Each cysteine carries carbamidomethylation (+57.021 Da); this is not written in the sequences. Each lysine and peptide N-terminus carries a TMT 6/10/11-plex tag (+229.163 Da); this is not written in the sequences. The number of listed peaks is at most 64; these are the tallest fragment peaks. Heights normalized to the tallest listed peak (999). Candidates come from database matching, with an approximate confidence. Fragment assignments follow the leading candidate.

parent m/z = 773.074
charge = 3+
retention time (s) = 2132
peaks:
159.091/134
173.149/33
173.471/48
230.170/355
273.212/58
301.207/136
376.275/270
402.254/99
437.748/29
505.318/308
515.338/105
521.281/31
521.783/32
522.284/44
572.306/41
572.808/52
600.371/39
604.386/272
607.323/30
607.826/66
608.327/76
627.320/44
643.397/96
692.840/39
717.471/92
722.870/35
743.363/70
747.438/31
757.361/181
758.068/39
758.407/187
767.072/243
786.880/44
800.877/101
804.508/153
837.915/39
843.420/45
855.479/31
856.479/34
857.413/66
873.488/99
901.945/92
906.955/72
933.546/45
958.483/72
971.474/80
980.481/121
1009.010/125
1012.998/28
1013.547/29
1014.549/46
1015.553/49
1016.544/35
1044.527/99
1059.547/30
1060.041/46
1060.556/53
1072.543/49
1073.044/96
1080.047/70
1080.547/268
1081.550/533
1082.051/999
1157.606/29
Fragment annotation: 230.170 = whole tag, 505.318 = y2, 604.386 = y3, 376.275 = y1, 767.072 = precursor-H2O+++, 804.508 = y5, 301.207 = b1, 159.091 = immonium W, 1009.010 = y15++, 515.338 = b3, 873.488 = b6, 402.254 = b2, 643.397 = b4, 717.471 = y4, 901.945 = y13++, 958.483 = y14++, 273.212 = a1, 837.915 = y12++, 722.870 = y10++, 856.479 = b6-H2O 13C, 855.479 = b6-H2O, 1157.606 = y8
Best hit: ATIQETWTAMESLVEK with a sodium ion in place of a proton (+21.982 Da); the site is not settled
How sure: 90%
Close rivals: none

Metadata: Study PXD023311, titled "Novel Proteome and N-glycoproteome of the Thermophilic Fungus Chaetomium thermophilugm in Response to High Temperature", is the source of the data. The origin of the sample is Thermochaetoides thermophila. Conditions of this sample: strain: CGMCC 3.17990; material: mycelium; medium: CCM medium; time: 3 days growth; temperature: 30, 50 and 55 °C mixed in one TMT set; fraction: 6. Protein digestion was performed with trypsin. The fragmentation method was HCD, and the measurements were made on Q Exactive Plus.